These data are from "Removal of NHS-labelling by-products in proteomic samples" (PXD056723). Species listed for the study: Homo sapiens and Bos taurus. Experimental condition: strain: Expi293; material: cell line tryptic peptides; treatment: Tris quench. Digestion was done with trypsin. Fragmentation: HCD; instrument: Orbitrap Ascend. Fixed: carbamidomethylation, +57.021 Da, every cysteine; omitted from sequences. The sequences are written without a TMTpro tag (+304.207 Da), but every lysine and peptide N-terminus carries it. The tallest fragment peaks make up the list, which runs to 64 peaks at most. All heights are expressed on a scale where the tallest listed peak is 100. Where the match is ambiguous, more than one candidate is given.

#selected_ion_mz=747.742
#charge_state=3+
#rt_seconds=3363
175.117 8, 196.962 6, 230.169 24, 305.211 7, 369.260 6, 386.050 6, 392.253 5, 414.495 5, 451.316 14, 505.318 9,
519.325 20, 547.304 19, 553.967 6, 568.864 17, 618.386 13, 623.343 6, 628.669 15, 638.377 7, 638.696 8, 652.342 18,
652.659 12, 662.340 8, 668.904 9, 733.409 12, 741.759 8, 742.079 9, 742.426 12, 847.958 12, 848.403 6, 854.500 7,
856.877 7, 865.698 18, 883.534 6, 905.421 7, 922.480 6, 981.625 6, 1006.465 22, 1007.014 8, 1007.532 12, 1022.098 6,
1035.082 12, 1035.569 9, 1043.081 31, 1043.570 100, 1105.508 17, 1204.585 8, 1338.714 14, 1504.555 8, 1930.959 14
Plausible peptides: {"KNWVVTGADDMQIR": 0.99}
Cleavages seen: 9 of 13
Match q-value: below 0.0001
Measured neutral mass: 2240.204 Da
Order not fixed by the main ion series: N2-W3, A8-D9, M11-I13
Assigned peaks: 175.117 [y1+]; 369.260 [b1++]; 519.325 [b3++]; 547.304 [y4+]; 568.864 [b4++]; 618.386 [b5++]; 662.340 [y5+]; 668.904 [b6++]; 741.759 [p-H2O+++]; 742.079 [p-NH3+++]; 847.958 [b10++]; 848.403 [y7+]; 905.421 [y8+]; 1006.465 [y9+]; 1204.585 [y11+]